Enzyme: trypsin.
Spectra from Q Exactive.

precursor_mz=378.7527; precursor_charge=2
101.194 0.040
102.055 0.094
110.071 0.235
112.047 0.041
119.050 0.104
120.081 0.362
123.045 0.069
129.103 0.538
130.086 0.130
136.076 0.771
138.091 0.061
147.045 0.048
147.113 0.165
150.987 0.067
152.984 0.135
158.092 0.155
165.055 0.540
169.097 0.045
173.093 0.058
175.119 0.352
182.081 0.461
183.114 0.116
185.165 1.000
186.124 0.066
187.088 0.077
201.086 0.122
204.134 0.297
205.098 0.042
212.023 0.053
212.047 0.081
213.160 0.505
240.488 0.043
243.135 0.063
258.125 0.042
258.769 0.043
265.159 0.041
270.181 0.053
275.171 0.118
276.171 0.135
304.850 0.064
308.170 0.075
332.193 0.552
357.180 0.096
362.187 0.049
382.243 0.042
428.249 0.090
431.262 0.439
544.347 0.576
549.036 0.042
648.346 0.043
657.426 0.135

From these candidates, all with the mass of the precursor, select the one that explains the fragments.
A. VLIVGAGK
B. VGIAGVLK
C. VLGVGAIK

VLIVGAGK (A). Per candidate, the matched b and y ions number 8 for A, 3 for B and 5 for C.

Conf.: 99%
Assigned peaks: 147.11 y1; 204.13 y2; 275.17 y3; 332.19 y4; 431.26 y5; 544.35 y6; 657.43 y7; 213.16 b2; 129.10 y1-H2O; 130.09 y1-NH3; 186.12 y2-H2O; 185.17 a2; 270.18 internal IVG